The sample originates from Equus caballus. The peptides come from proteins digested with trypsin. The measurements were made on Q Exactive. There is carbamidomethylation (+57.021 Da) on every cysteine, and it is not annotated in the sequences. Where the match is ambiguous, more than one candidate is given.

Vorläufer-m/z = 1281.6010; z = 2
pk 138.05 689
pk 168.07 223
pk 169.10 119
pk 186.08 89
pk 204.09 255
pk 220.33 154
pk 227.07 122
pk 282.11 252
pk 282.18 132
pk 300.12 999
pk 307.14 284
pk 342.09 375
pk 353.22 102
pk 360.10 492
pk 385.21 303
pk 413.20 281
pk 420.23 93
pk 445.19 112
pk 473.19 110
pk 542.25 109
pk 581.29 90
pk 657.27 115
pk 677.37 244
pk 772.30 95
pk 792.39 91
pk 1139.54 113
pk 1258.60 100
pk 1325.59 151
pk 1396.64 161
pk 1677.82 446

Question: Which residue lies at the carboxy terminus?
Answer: That is lysine (K).

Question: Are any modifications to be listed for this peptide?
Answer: Modifications to report: none.

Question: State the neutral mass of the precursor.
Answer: 2561.187 Da, which is the difference m/z − 1.00728 multiplied by 2.

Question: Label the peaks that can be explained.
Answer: internal PA 169.10, b2-H2O+ 227.07, internal PSD-H2O 282.11, internal LPA 282.18, internal PSD 300.12, y2+ 307.14, b3-H2O+ 342.09, internal PALA 353.22, b3+ 360.10, internal DLPS 413.20, y3+ 420.23, a4+ 445.19, b4+ 473.19, internal PSDLPA 581.29, b6+ 657.27, y5+ 677.37, b7+ 772.30, y6+ 792.39, y9+ 1139.54, y11+ 1325.59, y12+ 1396.64, y15+ 1677.82

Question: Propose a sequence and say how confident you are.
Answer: EDDLPSDLPALAADFAEDKEICK
Match probability: 99%
Competing matches: -

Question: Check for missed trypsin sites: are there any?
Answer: Missed after K19; count 1.